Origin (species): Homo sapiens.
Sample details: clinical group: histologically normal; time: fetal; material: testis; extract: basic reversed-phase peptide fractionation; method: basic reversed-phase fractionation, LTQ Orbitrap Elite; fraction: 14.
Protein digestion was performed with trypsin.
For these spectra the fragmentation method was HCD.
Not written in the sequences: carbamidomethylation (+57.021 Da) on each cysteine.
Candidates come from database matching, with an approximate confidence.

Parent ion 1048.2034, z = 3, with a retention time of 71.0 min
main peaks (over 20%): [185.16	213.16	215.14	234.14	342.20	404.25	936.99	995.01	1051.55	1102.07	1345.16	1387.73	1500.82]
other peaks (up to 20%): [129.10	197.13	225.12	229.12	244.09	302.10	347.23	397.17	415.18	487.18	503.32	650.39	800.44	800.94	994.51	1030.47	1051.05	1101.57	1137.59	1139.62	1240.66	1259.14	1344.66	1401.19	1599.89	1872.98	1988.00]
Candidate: IVEIGDENATLDGTDVLFTGREFFVGLSK
Reliability: high, 99%
Chemical formula: C141H220N34O47
Backbone bonds with an ion: 17 of 28
Protein match: Putative hydrolase DDAH2 (DDAH2, O95865)
Position in protein: 114-142
Order taken from the database: I1-V2, G5-A9, G13-D15, G20-F23, S28-K29
Interpreted peaks: 342.20 (b3), 213.16 (b2), 185.16 (a2), 404.25 (y4), 1345.16 (y25++ isotope), 234.14 (y2), 1102.07 (y20++ isotope), 936.99 (y17++), 995.01 (y18++ isotope), 1051.55 (y19++ isotope), 1387.73 (y12), 215.14 (int TL), 1500.82 (y13), 1344.66 (y25++), 1101.57 (y20++), 994.51 (y18++), 1240.66 (y11), 503.32 (y5), 229.12 (int VE), 1872.98 (y17), 1051.05 (y19++), 1988.00 (y18), 1599.89 (y14), 1139.62 (y10), 197.13 (int TL-H2O), 1401.19 (y26++), 347.23 (y3), 650.39 (y6), 415.18 (int EIGD), 129.10 (y1-H2O), 800.94 (y14++ isotope), 302.10 (int GDE), 244.09 (int EN), 800.44 (y14++)